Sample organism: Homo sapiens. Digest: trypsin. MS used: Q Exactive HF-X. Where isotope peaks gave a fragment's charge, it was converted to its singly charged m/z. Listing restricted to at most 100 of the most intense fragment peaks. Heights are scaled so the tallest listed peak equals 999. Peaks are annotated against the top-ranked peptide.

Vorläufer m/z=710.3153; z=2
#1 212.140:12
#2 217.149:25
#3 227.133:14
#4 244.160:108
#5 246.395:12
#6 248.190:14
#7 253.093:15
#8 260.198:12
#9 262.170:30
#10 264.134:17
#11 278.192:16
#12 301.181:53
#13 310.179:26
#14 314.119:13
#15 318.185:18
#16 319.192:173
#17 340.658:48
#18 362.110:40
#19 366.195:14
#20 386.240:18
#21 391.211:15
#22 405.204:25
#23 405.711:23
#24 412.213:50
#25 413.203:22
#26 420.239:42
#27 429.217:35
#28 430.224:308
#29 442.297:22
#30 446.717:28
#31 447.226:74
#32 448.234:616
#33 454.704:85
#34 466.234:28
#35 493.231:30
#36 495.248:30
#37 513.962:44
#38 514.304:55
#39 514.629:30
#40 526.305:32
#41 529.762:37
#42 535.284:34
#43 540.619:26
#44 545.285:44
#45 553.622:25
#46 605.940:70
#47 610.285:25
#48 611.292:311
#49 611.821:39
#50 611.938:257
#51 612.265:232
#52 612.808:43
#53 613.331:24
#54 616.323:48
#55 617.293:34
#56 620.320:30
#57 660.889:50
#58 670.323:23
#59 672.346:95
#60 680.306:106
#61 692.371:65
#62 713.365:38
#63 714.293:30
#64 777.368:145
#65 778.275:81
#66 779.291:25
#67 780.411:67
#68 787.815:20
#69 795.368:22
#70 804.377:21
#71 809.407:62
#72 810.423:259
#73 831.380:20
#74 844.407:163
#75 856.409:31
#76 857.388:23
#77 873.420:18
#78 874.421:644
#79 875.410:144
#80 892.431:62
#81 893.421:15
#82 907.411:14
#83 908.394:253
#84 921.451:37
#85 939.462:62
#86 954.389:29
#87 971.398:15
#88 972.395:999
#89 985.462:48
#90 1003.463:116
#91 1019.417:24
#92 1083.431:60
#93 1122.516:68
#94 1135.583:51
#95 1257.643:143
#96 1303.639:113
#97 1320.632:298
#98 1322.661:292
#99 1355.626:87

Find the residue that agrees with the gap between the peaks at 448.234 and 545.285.
The observed gap, 97.051, agrees with the residue mass of proline (P), 97.053.

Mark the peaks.
310.179 y2; 611.292 y5; 778.275 y6; 972.395 y8; 617.293 y10^2+; 319.192 b3; 448.234 b4; 545.285 b5; 680.306 y6-H3PO4; 714.293 y6-CH4SO; 340.658 y6-H3PO4^2+; 777.368 y7-H3PO4; 874.421 y8-H3PO4; 908.394 y8-CH4SO; 954.389 y8-H2O; 1003.463 y9-H3PO4; 1083.431 y9-H2O; 1135.583 y10-H3PO4; 301.181 b3-H2O; 430.224 b4-H2O; 420.239 a4; 244.160 internal EK(+4.03)-H2O; 262.170 internal EK(+4.03); 362.110 internal PPS(+79.97); 391.211 internal EK(+4.03)E; 779.291 y6 13C; 875.410 y8-H3PO4 13C

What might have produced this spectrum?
{"GEK(+4.03)EPPS(+79.97)PGM(+15.99)ER(+6.02)": "very high"}

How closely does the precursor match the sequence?
Computed m/z 710.3146, giving +1.0 ppm error.